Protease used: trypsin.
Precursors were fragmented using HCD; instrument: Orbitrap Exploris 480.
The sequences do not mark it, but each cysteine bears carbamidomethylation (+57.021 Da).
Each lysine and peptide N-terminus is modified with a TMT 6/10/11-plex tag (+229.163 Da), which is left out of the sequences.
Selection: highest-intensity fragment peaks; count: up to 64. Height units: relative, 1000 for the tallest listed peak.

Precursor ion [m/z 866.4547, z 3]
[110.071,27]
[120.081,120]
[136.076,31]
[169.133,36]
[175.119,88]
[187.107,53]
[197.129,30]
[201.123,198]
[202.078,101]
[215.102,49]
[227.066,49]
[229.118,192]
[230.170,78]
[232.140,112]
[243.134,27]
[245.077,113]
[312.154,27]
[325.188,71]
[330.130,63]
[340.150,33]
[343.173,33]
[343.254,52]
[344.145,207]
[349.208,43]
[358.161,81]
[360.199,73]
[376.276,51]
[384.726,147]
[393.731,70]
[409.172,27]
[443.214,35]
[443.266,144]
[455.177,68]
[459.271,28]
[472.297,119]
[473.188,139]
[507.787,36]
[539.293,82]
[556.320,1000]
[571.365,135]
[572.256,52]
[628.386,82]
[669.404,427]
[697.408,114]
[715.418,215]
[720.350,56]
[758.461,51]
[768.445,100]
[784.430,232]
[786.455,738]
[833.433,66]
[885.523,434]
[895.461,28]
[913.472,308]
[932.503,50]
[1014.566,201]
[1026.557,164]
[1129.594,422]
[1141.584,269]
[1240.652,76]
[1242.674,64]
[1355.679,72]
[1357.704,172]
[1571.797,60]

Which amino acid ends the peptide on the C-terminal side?
Arginine, written R.

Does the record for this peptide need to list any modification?
No modifications to list.

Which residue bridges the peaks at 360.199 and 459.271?
The gap amounts to 99.072; the matching residue is valine (V) at residue mass 99.068.

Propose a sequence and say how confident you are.
IEVGSAVEDLDVDIEDIPVQGR (99%)

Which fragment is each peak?
y1 (175.119), y2 (232.140), y3 (360.199), y4 (459.271), y5 (556.320), y6 (669.404), y7 (784.430), y8 (913.472), y9 (1026.557), y10 (1141.584), y11 (1240.652), y12 (1355.679), b1 (343.254), b2 (472.297), b3 (571.365), b4 (628.386), b5 (715.418), b6 (786.455), b7 (885.523), b8 (1014.566), b9 (1129.594), b10 (1242.674), b11 (1357.704), b13 (1571.797), y3-NH3 (343.173), y5-NH3 (539.293), y8-H2O (895.461), b5-H2O (697.408), b6-H2O (768.445), a6 (758.461), int(PV-CO) (169.133), int(DV-CO) (187.107), int(PV) (197.129), int(EV-CO) (201.123), int(DV) (215.102), int(ED-H2O) (227.066), int(EV) (229.118), int(IE) (243.134), int(ED) (245.077), int(PVQ) (325.188), int(DVD) (330.130), int(EDL-H2O) (340.150), int(VED) (344.145), int(EDL) (358.161), int(DLDV) (443.214), int(EDLD) (473.188), cleaved tag (230.170)

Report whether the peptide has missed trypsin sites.
Zero missed sites.